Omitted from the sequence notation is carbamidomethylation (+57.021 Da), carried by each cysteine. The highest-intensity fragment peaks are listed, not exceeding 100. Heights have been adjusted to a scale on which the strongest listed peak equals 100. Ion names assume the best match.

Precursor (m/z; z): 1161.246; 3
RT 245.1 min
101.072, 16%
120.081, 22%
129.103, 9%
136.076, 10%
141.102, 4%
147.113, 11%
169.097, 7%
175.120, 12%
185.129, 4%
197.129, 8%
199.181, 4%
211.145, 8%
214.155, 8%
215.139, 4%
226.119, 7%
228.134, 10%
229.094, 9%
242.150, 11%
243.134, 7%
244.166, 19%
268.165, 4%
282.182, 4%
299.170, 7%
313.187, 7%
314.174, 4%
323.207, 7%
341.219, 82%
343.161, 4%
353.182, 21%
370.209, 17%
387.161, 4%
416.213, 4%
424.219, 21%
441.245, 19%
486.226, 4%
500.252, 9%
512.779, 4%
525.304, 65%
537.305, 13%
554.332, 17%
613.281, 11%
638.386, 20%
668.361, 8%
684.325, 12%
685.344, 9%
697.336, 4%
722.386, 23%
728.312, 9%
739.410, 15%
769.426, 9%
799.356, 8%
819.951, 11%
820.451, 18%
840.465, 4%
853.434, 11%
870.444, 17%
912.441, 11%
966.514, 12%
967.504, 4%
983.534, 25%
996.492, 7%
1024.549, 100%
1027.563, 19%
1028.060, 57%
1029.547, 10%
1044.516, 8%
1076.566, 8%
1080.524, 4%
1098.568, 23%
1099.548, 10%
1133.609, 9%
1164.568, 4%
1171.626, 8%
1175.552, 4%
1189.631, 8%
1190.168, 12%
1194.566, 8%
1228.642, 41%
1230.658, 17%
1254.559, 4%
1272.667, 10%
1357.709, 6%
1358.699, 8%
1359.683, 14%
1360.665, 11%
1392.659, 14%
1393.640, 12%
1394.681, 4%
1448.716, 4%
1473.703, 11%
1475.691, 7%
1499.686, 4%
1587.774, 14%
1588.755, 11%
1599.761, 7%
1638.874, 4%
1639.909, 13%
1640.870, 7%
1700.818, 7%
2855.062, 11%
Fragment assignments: 101.072 [a1] | 120.081 [Imm-F] | 129.103 [y1-H2O] | 147.113 [y1] | 185.129 [internal AI] | 197.129 [internal TL-H2O] | 211.145 [internal LP] | 214.155 [a2] | 215.139 [internal TL] | 228.134 [internal IN] | 229.094 [internal NN] | 242.150 [b2] | 243.134 [internal LE] | 244.166 [y2] | 299.170 [internal AIN] | 313.187 [internal LQA] | 323.207 [y3-H2O] | 341.219 [y3] | 353.182 [b3-NH3] | 370.209 [b3] | 424.219 [b4-NH3] | 441.245 [b4] | 500.252 [internal PSAML] | 512.779 [y10²⁺] | 525.304 [y5] | 537.305 [b5-NH3] | 554.332 [b5] | 613.281 [internal PDGTLE] | 638.386 [y6] | 722.386 [b7-NH3] | 739.410 [b7] | 769.426 [y7] | 840.465 [y8] | 853.434 [b8-NH3] | 870.444 [b8] | 966.514 [b9-NH3] | 983.534 [b9] | 1024.549 [y10] | 1098.568 [b10] | 1171.626 [y11] | 1228.642 [y12] | 1359.683 [y13] | 1587.774 [y15]
Candidate: QLQAINAMIDPDGTLEALNNMGFPSAMLPSPPK
Conf.: 0.99
Modified residues: none | Molecular formula: C152H245N39O48S3 | Calculated mass: 3480.7091 Da | Precursor neutral mass: 3480.716 Da | Order not fixed by the main ion series: Q1-L2, N6-A7, P11-L18, P24-S25, P29-S30

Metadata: Sample organism: Homo sapiens. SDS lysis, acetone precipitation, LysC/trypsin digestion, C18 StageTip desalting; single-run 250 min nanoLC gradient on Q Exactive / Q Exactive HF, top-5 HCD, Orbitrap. Sample conditions: material: cell line; strain: TOV112D. The peptides come from proteins digested with trypsin. Acquired with HCD fragmentation.